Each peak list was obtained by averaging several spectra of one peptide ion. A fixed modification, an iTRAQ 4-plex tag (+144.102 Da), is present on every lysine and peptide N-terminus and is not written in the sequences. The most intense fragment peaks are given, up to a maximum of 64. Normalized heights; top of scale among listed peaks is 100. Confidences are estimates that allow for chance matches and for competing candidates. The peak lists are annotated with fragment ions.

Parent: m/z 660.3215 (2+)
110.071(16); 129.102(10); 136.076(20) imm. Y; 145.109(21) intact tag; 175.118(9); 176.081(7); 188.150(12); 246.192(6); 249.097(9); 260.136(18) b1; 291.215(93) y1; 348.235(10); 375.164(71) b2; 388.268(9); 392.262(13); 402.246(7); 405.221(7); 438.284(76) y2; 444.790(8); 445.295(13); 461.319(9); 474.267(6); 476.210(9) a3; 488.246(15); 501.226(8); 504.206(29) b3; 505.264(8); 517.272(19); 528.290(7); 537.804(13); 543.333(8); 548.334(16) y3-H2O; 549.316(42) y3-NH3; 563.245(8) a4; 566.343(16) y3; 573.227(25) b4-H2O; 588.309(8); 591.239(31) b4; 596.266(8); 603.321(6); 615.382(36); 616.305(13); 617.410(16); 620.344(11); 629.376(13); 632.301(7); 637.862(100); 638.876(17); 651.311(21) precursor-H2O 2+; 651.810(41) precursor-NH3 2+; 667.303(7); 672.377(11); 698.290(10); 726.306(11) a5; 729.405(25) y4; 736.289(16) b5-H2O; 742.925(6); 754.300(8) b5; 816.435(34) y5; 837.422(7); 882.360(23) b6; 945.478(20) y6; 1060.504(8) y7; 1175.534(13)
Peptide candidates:
  DDESYQFK (0.99)
Elemental formula: C53[13C]6H86N12[15N]2O20
Intensity explained: 57%
Stretches of unproven order: none

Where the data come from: Sample source (organism): Plasmodium falciparum. Fragmentation | HCD.